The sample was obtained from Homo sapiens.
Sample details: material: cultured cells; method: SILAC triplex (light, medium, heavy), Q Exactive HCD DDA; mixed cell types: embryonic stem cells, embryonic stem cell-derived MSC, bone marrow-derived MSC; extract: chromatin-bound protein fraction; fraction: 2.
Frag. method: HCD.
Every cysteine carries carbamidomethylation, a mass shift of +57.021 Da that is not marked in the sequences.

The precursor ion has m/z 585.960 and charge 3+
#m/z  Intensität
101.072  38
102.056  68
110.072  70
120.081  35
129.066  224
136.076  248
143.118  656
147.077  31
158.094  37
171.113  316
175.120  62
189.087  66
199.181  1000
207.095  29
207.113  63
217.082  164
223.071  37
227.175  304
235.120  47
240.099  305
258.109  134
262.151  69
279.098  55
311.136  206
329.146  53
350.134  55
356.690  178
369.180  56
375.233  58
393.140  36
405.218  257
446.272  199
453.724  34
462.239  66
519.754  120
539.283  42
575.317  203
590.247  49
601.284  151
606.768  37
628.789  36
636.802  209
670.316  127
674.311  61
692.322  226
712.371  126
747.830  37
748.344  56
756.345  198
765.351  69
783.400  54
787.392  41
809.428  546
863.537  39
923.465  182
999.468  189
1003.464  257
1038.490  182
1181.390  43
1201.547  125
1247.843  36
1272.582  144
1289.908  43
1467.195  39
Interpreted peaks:
m/z 175.12: y1 +R
m/z 262.15: y2 +S
m/z 375.23: y3 +L
m/z 446.27: y4 +A
m/z 575.32: y5 +E
m/z 712.37: y6 +H
m/z 356.69: y6^2+
m/z 809.43: y7 +P
m/z 405.22: y7^2+
m/z 923.47: y8 +N
m/z 462.24: y8^2+
m/z 1038.49: y9 +D
m/z 519.75: y9^2+
m/z 1201.55: y10 +Y
m/z 601.28: y10^2+
m/z 1272.58: y11 +A
m/z 636.80: y11^2+
m/z 765.35: y13^2+ +EQ
m/z 227.18: b2 +LI
m/z 158.09: y1-NH3
m/z 453.72: y8-NH3^2+
m/z 692.32: y12-NH3^2+
m/z 756.35: y13-H2O^2+
m/z 199.18: a2
m/z 235.12: internal PH
m/z 240.10: internal EQ-H2O
m/z 258.11: internal EQ
m/z 279.10: internal YD
m/z 311.14: internal EQA-H2O
m/z 329.15: internal EQA
m/z 350.13: internal AYD
m/z 393.14: internal YDN
m/z 101.07: Q immonium
m/z 102.06: E immonium
m/z 110.07: H immonium
m/z 136.08: Y immonium
Putative IDs: {"LIEQAYDNPHEALSR": "99%"}
Share of listed intensity explained: 68% | Cleavages seen: 12 of 14 | Precursor neutral mass: 1754.858 Da